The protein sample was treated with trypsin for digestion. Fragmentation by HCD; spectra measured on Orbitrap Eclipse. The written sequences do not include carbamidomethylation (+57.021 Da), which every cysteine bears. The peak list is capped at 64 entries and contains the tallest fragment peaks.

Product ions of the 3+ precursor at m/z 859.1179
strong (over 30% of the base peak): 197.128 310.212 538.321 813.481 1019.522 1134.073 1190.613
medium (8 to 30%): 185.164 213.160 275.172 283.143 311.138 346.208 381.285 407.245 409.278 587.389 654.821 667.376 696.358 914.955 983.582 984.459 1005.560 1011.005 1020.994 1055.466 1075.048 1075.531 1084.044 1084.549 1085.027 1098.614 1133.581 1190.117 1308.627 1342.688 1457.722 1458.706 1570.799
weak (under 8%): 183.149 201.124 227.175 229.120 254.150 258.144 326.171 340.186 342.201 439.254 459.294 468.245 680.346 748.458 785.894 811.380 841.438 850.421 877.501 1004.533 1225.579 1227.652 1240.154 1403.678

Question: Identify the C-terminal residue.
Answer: Lysine [K].

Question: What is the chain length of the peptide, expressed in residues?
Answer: 23 amino acid residues.

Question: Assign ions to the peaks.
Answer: 185.164 int. VI-CO; 197.128 b2; 213.160 int. VI; 258.144 y2-NH3; 275.172 y2; 310.212 b3; 326.171 int. VEP; 340.186 int. EPL; 342.201 int. IVE; 346.208 y3; 381.285 a4; 407.245 y7^2; 409.278 b4; 439.254 int. IVEP; 459.294 y4; 468.245 int. PLEQ; 538.321 b5; 587.389 y5; 667.376 int. PEKLAQ; 696.358 int. PLEQLD; 748.458 b7; 785.894 y14^2; 813.481 y7; 877.501 b8; 983.582 y9; 1005.560 b9; 1011.005 y18-NH3^2; 1019.522 y18^2; 1075.048 y19-H2O^2; 1075.531 y19-NH3^2; 1084.044 y19^2; 1084.549 y19^2 13C; 1098.614 y10; 1133.581 y20^2; 1134.073 y20^2 13C; 1190.117 y21^2; 1190.613 y21^2 13C; 1227.652 y11; 1342.688 y12; 1457.722 y13; 1570.799 y14

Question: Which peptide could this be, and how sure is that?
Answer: PVIVEPLEQLDDEDGLPEKLAQK
Conf.: 0.99

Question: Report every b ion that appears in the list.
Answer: b2, b3, b4, b5, b7, b8 and b9.